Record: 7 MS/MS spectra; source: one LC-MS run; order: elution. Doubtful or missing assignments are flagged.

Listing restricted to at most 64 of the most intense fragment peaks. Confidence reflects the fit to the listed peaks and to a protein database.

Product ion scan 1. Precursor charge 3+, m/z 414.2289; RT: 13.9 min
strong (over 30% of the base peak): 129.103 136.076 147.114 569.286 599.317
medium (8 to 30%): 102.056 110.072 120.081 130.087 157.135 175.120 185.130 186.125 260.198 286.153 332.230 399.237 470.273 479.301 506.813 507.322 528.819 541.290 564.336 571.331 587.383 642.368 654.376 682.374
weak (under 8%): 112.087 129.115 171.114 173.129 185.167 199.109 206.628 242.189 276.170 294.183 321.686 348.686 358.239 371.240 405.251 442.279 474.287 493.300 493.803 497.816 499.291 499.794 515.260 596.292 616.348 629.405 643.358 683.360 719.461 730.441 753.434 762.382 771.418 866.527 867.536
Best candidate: RELAEYFGKK - 99%
Modified residues: none; Backbone bonds with an ion: 7 of 9; Taxon: Acididesulfobacillus acetoxydans
Peak labels:
  102.06 imm E
  112.09 imm R-NH3
  120.08 imm F
  129.10 y1-H2O
  129.12 a1
  130.09 y1-NH3
  136.08 imm Y
  147.11 y1
  286.15 b2
  321.69 y5++
  332.23 y3
  371.24 a3
  399.24 b3
  442.28 a4
  470.27 b4
  479.30 y4
  599.32 b5
  642.37 y5
  762.38 b6

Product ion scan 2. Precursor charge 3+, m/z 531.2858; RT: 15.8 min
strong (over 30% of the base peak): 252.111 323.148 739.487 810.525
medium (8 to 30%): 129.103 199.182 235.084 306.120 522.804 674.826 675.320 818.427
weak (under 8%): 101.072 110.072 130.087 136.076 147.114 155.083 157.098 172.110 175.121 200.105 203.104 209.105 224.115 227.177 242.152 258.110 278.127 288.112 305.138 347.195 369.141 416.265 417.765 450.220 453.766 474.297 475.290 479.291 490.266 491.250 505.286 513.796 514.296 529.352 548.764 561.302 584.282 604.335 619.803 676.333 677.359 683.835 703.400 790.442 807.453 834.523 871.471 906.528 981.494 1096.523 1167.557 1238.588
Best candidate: TTTTANLGTGLASAGQK - 90%
Modified residues: none; Backbone bonds with an ion: 4 of 16; Taxon: Acididesulfobacillus acetoxydans
Peak labels:
  101.07 imm Q
  129.10 y1-H2O
  130.09 y1-NH3
  147.11 y1
  203.10 b2
  490.27 y5
  561.30 y6
  871.47 y10-H2O
Looks chimeric with: NHAPLIAGLR [z=2] - y1 175.12, b2 252.11, b3 323.15, y4 416.27, y7 739.49, y8 810.53

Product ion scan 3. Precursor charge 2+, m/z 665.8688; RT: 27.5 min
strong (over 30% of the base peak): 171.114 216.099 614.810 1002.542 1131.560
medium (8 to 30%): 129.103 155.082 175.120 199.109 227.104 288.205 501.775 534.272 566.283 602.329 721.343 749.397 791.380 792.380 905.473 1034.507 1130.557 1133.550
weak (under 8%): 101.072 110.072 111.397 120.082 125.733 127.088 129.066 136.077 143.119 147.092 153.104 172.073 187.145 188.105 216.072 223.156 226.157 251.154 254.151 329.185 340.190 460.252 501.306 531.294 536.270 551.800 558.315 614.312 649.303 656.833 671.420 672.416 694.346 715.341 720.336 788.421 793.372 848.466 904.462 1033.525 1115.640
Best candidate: TNIPGVFAAGDIR - 90%
Modified residues: none; Backbone bonds with an ion: 9 of 12; Taxon: Acididesulfobacillus acetoxydans
Peak labels:
  120.08 imm F
  175.12 y1
  188.11 a2
  216.10 b2
  254.15 int(PGV)
  288.21 y2
  329.19 b3
  460.25 y4
  501.78 y10++
  531.29 y5
  558.32 y11++
  602.33 y6
  749.40 y7
  848.47 y8
  1002.54 y10
Looks chimeric with: TPPELAADIMDR [z=2] - b2 199.11, y4 534.27, y5 649.30, y6 720.34, y7 791.38, y8 904.46, y10 1130.56

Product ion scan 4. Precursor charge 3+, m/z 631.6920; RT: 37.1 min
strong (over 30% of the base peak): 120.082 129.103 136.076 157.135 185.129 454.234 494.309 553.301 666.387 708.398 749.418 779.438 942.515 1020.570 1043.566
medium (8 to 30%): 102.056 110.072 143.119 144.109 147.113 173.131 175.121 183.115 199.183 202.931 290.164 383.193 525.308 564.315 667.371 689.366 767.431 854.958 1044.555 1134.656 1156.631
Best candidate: ALPGVEAVLTYADVPHLK - 90%
Modified residues: none; Backbone bonds with an ion: 8 of 17; Taxon: Acididesulfobacillus acetoxydans
Peak labels:
  102.06 imm E
  110.07 imm H
  129.10 y1-H2O
  136.08 imm Y
  147.11 y1
  157.14 a2
  185.13 b2
  383.19 int(PGVE)
  494.31 y4
  553.30 int(PGVEAV)
  708.40 y6
  779.44 y7
  854.96 y16++
  942.52 y8
  1043.57 y9
  1156.63 y10

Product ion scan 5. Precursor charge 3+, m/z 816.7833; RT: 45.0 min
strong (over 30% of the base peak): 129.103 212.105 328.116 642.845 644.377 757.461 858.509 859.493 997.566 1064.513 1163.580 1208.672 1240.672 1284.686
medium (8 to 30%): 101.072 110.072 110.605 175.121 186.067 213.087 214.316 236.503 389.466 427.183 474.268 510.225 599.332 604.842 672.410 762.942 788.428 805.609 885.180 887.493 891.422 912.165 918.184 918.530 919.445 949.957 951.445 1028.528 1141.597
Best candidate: KTGANWQLELVPNPDILAELAR - 90%
Modified residues: none; Backbone bonds with an ion: 6 of 21; Taxon: Acididesulfobacillus acetoxydans
Peak labels:
  101.07 imm Q
  175.12 y1
  604.84 y11++
  672.41 y6
  887.49 y16-NH3++
  997.57 y9
  1028.53 b9
  1141.60 b10
  1208.67 y11
  1240.67 b11
Looks chimeric with: AKEYMEAGALVPDDVTIGIVAER [z=3] - y4 474.27, y6 644.38, y7 757.46, y8 858.51, b10 1064.51, b11 1163.58, y12 1284.69

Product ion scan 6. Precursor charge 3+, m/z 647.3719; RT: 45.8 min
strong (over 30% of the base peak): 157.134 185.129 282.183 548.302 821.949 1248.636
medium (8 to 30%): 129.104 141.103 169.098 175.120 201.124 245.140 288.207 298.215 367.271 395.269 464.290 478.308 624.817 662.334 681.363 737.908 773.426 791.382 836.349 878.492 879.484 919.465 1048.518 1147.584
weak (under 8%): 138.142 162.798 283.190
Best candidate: ALLPALITVEKEMNELR - 99%
Modified residues: none; Backbone bonds with an ion: 13 of 16; Taxon: Acididesulfobacillus acetoxydans
Peak labels:
  141.10 int(PA-CO)
  157.13 a2
  169.10 int(PA)
  175.12 y1
  185.13 b2
  201.12 int(TV)
  282.18 int(LPA)
  288.21 y2
  298.22 b3
  367.27 a4
  395.27 b4
  548.30 y14+++
  624.82 y10++
  662.33 y5
  681.36 y11++
  737.91 y12++
  773.43 y13++
  791.38 y6
  821.95 y14++
  878.49 y15++
  919.47 y7
  1048.52 y8
  1147.58 y9
  1248.64 y10

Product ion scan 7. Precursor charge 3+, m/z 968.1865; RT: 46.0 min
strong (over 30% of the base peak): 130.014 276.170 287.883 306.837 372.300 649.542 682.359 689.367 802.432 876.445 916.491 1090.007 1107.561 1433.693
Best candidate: YIDEKLLDSIDQVQQVVNLGAGLDTR - 60%
Peak labels:
  276.17 y2
  689.37 y7
  802.43 y8
  916.49 y9
  1433.69 b12

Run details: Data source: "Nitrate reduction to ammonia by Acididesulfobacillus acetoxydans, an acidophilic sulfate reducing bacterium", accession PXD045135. Species sampled: Acididesulfobacillus acetoxydans. Sample conditions: strain: DSM 29876; material: cells; medium: anoxic basal medium with glycerol and yeast extract; time: mid-exponential phase; treatment: nitrate as electron acceptor (20 mM nitrate). enzyme=trypsin. The fragmentation method was HCD, and the measurements were made on Orbitrap Exploris 480.